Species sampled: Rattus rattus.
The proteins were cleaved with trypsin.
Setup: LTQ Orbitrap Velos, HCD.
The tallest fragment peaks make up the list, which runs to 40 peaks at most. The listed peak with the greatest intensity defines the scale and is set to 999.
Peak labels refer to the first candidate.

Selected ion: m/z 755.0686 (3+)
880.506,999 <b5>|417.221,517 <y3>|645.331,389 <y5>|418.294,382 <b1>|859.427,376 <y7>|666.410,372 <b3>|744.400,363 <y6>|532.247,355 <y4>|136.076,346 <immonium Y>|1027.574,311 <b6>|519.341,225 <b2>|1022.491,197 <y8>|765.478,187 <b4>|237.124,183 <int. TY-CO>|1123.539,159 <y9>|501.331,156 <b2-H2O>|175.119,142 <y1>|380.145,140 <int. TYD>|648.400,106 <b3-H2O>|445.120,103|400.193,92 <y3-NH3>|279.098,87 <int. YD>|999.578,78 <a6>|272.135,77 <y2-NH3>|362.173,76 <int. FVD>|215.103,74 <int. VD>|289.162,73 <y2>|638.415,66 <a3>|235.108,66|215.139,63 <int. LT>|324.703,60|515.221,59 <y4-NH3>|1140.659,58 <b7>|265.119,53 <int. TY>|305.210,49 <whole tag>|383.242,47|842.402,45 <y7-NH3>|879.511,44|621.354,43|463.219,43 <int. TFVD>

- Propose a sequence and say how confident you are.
  [+304.2054]-LTFVDFLTYDVLDQNR
Estimated probability: 99%
Other candidates: none

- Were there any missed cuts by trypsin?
  Zero missed sites.

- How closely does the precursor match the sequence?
  Since the calculated m/z is 755.0686, the error works out to 0.0 ppm.

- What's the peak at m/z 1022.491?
  m/z 1022.491 = y8; the last 8 residues (YDVLDQNR), charge 1+.